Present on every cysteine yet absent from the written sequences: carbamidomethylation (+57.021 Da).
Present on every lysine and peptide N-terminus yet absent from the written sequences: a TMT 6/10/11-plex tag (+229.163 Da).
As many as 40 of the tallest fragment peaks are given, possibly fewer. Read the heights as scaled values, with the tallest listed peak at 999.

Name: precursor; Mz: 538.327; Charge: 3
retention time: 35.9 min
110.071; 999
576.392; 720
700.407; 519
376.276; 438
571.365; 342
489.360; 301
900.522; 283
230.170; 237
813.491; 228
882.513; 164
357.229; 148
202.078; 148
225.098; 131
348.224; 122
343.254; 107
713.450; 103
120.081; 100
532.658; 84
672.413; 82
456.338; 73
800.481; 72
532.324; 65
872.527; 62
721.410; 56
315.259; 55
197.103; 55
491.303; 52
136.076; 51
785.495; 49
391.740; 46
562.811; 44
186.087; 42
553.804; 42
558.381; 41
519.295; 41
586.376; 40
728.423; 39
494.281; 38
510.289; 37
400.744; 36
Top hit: IIDELSHSIK
Confidence: 99%
Formula: C67[13C]8H127N15[15N]2O21 | Calculated monoisotopic mass: 1611.9602 Da | Bonds covered: 9 of 9 | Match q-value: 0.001 | Measured neutral mass: 1611.959 Da
Assignments:
110.071	imm(H)
197.103	int. SH-28
225.098	int. SH
230.170	tag ion
315.259	a1
343.254	b1
348.224	y4-18(2+)
357.229	y4(2+)
376.276	y1
391.740	y5-18(2+)
400.744	y5(2+)
456.338	b2
489.360	y2
510.289	b7-18(2+)
519.295	b7(2+)
532.324	prec-18(3+)
532.658	prec-18(3+)+i
553.804	b8-18(2+)
558.381	y3-18
562.811	b8(2+)
571.365	b3
576.392	y3
672.413	a4
700.407	b4
713.450	y4
785.495	a5
800.481	y5
813.491	b5
872.527	a6
882.513	b6-18
900.522	b6

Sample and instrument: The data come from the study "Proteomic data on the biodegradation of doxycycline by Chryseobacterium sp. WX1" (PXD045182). The sample derives from Chryseobacterium sp. P567. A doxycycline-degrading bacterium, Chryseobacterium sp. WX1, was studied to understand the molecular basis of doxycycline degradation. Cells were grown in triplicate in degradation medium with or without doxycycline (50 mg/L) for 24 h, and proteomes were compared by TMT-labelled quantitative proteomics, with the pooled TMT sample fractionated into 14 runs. Sample details: strain: WX1; material: cells; time: 24 h; medium: doxycycline degradation medium. Protein cleavage by trypsin. Setup: Orbitrap Exploris 480, HCD.